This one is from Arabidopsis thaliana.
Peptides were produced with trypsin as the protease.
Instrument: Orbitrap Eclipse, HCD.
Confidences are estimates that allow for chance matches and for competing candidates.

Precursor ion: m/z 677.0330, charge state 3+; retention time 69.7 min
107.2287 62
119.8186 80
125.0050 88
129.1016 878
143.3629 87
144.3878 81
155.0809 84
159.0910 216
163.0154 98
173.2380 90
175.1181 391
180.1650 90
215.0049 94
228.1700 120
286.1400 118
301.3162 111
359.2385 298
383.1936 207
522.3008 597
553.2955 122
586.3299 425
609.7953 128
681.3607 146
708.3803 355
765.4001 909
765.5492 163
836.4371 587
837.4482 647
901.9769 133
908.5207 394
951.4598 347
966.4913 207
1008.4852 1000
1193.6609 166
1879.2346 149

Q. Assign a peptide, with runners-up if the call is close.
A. VKPGLDGLGALGDAGWYAIR, near certain, 98%

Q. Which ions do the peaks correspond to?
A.
* 155.0809 = internal-PG
* 159.0910 = immonium W
* 175.1181 = y(1)
* 228.1700 = b(2)
* 286.1400 = internal-GLD
* 359.2385 = y(3)
* 383.1936 = internal-PGLD
* 522.3008 = y(4)
* 553.2955 = internal-PGLDGL
* 708.3803 = y(5)
* 765.4001 = y(6)
* 836.4371 = y(7)
* 908.5207 = b(10)
* 951.4598 = y(8)
* 1008.4852 = y(9)

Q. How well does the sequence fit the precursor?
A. Since the calculated m/z is 677.0337, the error works out to -1.0 ppm.

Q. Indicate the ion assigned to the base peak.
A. The signal at m/z 1008.4852 corresponds to y(9), namely the last 9 residues (GDAGWYAIR), charge 1+.

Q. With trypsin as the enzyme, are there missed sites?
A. No missed sites.

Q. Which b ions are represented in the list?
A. b2 and b10.